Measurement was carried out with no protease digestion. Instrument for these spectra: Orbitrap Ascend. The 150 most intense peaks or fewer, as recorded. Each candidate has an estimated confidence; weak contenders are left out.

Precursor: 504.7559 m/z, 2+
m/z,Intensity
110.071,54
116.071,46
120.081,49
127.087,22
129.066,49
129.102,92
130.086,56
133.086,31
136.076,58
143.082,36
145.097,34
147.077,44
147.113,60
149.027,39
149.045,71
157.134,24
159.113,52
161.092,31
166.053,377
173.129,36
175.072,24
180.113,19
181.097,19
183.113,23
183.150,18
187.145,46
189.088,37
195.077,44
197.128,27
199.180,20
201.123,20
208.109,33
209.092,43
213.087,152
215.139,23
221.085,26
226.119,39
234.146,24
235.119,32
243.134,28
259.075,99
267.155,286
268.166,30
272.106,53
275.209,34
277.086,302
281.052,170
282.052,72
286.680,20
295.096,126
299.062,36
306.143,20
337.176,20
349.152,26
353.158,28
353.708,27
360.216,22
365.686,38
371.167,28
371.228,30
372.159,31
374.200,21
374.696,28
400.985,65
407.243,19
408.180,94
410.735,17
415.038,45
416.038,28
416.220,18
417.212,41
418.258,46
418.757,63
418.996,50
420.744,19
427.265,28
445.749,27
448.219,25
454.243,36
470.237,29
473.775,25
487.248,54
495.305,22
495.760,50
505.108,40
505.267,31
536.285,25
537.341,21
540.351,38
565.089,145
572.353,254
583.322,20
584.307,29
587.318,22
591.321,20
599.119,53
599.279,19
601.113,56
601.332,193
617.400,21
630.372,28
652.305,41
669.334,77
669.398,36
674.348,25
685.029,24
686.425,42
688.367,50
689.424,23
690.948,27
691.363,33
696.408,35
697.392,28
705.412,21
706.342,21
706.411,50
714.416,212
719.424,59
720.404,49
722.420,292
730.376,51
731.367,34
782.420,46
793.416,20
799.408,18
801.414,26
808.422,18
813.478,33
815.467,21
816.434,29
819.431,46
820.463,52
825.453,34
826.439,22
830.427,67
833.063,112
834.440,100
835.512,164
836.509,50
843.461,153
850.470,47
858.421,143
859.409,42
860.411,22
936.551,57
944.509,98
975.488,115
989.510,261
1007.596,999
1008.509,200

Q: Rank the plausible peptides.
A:
* SSNKALLEM(+15.99)	99%

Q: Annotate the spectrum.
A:
166.05 → y1 +M(+15.99)
295.10 → y2 +E
408.18 → y3 +L
720.40 → y6 +KAL
834.44 → y7 +N
175.07 → b2 +SS
417.21 → b4 +NK
601.33 → b6 +AL
714.42 → b7 +L
843.46 → b8 +E
277.09 → y2-H2O
816.43 → y7-H2O
470.24 → b5-H2O
583.32 → b6-H2O
584.31 → b6-NH3
696.41 → b7-H2O
697.39 → b7-NH3
825.45 → b8-H2O
826.44 → b8-NH3
147.08 → a2
686.43 → a7
815.47 → a8
1008.51 → precursor
427.27 → internal-NKAL

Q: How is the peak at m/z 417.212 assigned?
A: The ion at m/z 417.212 is b4, corresponding to the first 4 residues (SSNK), charge 1+.